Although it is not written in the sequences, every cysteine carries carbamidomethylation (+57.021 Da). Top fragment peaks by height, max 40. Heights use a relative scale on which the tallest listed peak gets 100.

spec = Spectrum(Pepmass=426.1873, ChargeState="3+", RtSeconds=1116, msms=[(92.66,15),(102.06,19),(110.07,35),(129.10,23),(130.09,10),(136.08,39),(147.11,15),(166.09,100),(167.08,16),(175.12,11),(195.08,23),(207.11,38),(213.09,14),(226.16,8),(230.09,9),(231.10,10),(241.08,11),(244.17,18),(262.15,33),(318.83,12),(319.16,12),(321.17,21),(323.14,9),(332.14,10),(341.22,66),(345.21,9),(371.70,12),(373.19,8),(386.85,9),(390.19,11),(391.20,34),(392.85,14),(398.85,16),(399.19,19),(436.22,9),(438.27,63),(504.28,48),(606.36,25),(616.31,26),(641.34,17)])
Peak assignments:
y4 504.28
imm. H 110.07
y3 391.20
y2 262.15
y5^2 321.17
a1 102.06
y5 641.34
y6^2 371.70
b2-18 241.08
y1 175.12
a2 231.10
y7^2 436.22
y3-18 373.19
Best match: EEM[Oxidation]ETHLESR
Reliability: confident, 99%
Mods: oxidation on M3
Molecular formula: C50H81N15O22S
Calculated mass: 1275.5401 Da
Error: -0.0 ppm
Share of listed intensity explained: 30%
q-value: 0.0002
Neutral mass: 1275.540 Da

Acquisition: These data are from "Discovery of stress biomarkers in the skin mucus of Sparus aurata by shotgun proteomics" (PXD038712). The sample was obtained from Sparus aurata. Recorded for this sample: material: skin mucus; treatment: hypoxia. The protease here was trypsin. Instrument for these spectra: Q Exactive.